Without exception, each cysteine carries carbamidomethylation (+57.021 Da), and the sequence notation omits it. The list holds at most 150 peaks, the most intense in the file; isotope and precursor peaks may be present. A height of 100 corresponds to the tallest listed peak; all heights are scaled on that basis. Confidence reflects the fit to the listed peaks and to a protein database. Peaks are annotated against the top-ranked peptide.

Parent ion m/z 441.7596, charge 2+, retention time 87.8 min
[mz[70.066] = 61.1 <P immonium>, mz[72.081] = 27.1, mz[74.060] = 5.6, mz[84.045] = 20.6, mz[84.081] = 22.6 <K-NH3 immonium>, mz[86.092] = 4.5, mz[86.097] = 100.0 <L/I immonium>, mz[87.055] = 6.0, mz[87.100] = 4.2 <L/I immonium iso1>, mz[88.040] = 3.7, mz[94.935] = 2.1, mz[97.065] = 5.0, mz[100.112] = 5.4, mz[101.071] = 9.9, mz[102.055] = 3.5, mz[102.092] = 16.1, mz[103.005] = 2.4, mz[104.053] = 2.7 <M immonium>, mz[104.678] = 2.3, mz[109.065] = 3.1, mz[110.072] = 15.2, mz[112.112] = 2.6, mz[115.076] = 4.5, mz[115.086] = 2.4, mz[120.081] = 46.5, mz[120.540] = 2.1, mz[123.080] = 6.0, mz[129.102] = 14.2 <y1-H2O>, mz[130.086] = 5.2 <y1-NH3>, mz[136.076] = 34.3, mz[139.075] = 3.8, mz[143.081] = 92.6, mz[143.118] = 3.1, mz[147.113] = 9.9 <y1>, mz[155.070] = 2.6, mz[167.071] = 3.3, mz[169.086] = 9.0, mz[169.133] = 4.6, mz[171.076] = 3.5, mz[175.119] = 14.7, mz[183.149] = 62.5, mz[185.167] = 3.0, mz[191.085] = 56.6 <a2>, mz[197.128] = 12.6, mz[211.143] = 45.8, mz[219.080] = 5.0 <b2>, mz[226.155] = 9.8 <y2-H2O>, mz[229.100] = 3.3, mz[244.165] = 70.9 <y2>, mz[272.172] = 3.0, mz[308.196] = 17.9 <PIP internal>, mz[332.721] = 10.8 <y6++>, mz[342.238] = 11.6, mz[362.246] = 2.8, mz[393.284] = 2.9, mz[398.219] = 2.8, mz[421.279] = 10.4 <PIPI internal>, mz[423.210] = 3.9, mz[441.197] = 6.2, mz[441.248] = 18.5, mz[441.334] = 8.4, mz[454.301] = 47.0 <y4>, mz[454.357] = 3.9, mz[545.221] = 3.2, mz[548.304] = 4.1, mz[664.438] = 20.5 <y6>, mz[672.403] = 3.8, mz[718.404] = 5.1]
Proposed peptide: SMPIPIPK 0.90
PTMs: none | Elemental formula: C41H71N9O10S | Calculated monoisotopic mass: 881.5045 Da | Bonds covered: 4 of 7 | Protein match: Specifically androgen-regulated gene protein (Sarg, Q8BI29) | Measured neutral mass: 881.505 Da | Residues the ladder does not order: S1-M2, P3-I4, P5-I6

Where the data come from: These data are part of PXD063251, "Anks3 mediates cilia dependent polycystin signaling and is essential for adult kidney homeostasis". Sample organism: Mus musculus. Conditions of this sample: strain: Pkd1 flox/flox; Pax8rtTA; TetOCre; material: primary kidney cell culture; extract: anti-Anks3 immunoprecipitate, 75 kDa gel band. The proteins underwent trypsin digestion. Instrument of acquisition: Q Exactive Plus.